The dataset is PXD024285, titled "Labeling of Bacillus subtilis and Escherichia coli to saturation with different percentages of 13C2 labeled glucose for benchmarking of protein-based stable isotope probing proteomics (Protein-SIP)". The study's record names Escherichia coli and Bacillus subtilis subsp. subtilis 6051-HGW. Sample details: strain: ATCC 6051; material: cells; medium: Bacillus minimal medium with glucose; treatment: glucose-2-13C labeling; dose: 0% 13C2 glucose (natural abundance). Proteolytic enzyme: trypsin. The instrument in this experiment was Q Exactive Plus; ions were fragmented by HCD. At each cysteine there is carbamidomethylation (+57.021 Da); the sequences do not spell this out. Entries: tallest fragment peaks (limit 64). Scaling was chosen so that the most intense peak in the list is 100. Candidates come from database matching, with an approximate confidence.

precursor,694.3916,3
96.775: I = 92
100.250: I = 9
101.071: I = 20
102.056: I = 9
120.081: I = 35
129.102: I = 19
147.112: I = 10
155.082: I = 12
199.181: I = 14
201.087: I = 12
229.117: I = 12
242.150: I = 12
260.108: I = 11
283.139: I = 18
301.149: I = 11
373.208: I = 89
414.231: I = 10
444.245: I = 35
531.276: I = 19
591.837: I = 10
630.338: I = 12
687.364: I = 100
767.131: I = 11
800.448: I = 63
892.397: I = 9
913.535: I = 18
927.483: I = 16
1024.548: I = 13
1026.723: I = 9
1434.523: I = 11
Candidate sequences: {"ATQITLNNALQLIGVSAPEK": 0.99}
PTMs: none
Chemical formula: C91H157N25O30
Monoisotopic mass: 2080.1528 Da
Precursor mass error: +0.1 ppm
Bond coverage: 11 of 19
Species: Bacillus subtilis
Order not shown by the fragments: A1-Q3, T5-A9, L10-Q11, P18-E19
Peak assignments: Q immonium (101.071) | E immonium (102.056) | y1-18 (129.102) | y1 (147.112) | b2-18 (155.082) | int(QI) (242.150) | b3-18 (283.139) | b3 (301.149) | y3 (373.208) | b4 (414.231) | y4 (444.245) | y5 (531.276) | y6 (630.338) | y7 (687.364) | y8 (800.448) | y9 (913.535) | b9 (927.483) | y10-17 (1024.548)